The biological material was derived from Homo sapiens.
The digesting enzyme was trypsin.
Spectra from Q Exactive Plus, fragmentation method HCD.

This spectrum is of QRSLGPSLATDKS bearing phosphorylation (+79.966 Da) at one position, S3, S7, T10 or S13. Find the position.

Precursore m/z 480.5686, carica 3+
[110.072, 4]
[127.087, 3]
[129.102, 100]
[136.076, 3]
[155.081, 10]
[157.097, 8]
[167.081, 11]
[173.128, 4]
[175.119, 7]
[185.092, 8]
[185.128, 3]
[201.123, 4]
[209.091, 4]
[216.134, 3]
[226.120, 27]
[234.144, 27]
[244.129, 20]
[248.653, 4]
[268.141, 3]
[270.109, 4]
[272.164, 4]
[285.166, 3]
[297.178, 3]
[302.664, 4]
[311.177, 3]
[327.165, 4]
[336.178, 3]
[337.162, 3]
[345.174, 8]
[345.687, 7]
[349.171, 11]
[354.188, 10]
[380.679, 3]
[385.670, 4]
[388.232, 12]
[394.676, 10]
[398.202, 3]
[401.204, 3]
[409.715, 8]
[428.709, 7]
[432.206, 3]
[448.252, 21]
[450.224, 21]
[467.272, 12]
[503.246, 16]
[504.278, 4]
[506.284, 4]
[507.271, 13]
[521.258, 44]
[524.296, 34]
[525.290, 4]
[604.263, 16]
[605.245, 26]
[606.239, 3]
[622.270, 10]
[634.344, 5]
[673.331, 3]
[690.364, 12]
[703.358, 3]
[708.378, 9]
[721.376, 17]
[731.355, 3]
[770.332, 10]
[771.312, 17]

The modification must be on S3, not on S7, to fit y8++ at 409.715, b5 at 622.270 and y7 at 721.376. Putting the modification on S3 matches y4 at 450.224, y5 at 521.258 and y7 at 721.376; putting it on T10 does not. Localization to S3 is in line with y4 at 450.224, y5 at 521.258 and y7 at 721.376; localization to S13 is not. It is on S3, making the peptide QRS(ph)LGPSLATDKS.

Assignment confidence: 99%
Annotated peaks: y2 234.144, y3 349.171, y4 450.224, y5 521.258, y6 634.344, y7 721.376, y8++ 409.715, b2 285.166, b5 622.270, y2-H2O 216.134, y4-H2O 432.206, y5-H2O 503.246, y7-H2O 703.358, y8-NH3++ 401.204, b2-NH3 268.141, b3-H3PO4 354.188, b4-H3PO4 467.272, b5-H3PO4 524.296, b5-H2O 604.263, b5-NH3 605.245, b6-H3PO4++ 311.177, b7-H3PO4 708.378, b7-H2O++ 394.676, GP-CO internal 127.087, GP internal 155.081, PS-CO internal 157.097, PS-H2O internal 167.081, SL-CO internal 173.128, PS internal 185.092, LA internal 185.128, SL internal 201.123, DK internal 244.129, TDK-H2O internal 327.165, TDK internal 345.174